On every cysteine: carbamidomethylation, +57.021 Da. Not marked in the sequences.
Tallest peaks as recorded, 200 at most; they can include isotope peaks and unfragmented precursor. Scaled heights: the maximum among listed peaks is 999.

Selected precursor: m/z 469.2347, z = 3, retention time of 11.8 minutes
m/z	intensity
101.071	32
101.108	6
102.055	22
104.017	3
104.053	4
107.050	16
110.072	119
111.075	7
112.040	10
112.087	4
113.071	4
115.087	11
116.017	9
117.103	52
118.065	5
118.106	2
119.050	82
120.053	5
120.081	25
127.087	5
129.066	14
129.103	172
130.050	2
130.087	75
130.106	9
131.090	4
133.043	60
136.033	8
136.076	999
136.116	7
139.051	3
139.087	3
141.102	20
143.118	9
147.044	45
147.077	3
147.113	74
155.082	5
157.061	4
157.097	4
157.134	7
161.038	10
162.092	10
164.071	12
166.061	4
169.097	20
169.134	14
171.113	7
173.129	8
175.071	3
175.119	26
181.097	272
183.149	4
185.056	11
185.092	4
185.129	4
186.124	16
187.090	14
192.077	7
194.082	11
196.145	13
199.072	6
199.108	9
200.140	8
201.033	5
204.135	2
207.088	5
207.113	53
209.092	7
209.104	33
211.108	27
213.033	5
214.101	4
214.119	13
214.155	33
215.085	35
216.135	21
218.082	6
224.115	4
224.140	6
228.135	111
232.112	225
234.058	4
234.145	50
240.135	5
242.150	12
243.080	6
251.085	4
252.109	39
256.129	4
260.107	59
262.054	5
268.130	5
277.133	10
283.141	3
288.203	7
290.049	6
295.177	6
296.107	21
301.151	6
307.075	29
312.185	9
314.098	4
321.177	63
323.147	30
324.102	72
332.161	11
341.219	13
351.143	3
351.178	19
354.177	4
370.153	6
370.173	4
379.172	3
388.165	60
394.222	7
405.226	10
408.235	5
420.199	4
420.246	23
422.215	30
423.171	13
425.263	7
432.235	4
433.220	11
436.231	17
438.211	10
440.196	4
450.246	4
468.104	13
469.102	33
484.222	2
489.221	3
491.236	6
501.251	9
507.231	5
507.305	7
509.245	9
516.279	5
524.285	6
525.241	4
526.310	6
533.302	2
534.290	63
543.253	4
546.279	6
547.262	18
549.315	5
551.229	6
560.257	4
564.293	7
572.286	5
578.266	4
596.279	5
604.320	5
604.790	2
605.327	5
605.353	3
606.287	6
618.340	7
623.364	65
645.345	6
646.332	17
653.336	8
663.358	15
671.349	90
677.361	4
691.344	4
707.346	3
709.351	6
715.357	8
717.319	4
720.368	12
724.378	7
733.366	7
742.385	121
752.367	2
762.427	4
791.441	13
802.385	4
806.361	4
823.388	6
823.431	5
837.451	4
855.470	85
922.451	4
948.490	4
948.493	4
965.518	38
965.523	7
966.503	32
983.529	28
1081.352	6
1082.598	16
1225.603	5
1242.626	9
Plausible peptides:
#1 YCVQIAHNVSSK 0.99
Molecular formula: C60H96N18O19S
Intensity explained: 66%
Backbone bonds with an ion: 11 of 11
From protein: 60S ribosomal protein L32 (PF3D7_0903900, Q8I3B0)
Protein's organism: Plasmodium falciparum
Residues whose order the peaks leave open: none
Peak labels:
147.113: y1
234.145: y2
321.177: y3
420.246: y4
534.290: y5
671.349: y6
742.385: y7
855.470: y8
983.529: y9
1082.598: y10
1242.626: y11
324.102: b2
423.171: b3
551.229: b4
129.103: y1-H2O
130.087: y1-NH3
216.135: y2-H2O
516.279: y5-H2O
653.336: y6-H2O
724.378: y7-H2O
965.518: y9-H2O
966.503: y9-NH3
1225.603: y11-NH3
578.266: b10-NH3²⁺
296.107: a2
147.077: internal SS-CO
157.061: internal SS-H2O
157.134: internal IA-CO
175.071: internal SS
185.129: internal IA
186.124: internal NV-CO
200.140: internal VQ-CO
209.104: internal AH
214.119: internal NV
214.155: internal QI-CO
224.115: internal HN-CO
228.135: internal VQ
232.112: internal CV-CO
242.150: internal QI
252.109: internal HN
260.107: internal CV
283.141: internal NVS-H2O
301.151: internal NVS
323.147: internal AHN
341.219: internal VQI
351.178: internal HNV
388.165: internal CVQ
422.215: internal AHNV
436.231: internal IAHN
438.211: internal HNVS
450.246: internal QIAH
501.251: internal CVQI
101.071: imm. Q
101.108: imm. K
110.072: imm. H
133.043: imm. C(cam)
136.076: imm. Y
111.075: imm. H isotope
130.106: y1-H2O isotope
131.090: y1-NH3 isotope

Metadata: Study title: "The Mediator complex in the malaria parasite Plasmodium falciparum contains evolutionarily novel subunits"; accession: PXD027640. Species: Plasmodium falciparum 3D7. Co-immunoprecipitation of HA-tagged PfMed31 from P. falciparum 3D7 parasites; bound proteins analysed by LC-MS/MS on a Q Exactive. Sample conditions: strain: 3D7; genotype: PfMed31 HA-tagged; treatment: bait: PfMed31-HA. Proteolytic enzyme: trypsin. The data come from Q Exactive.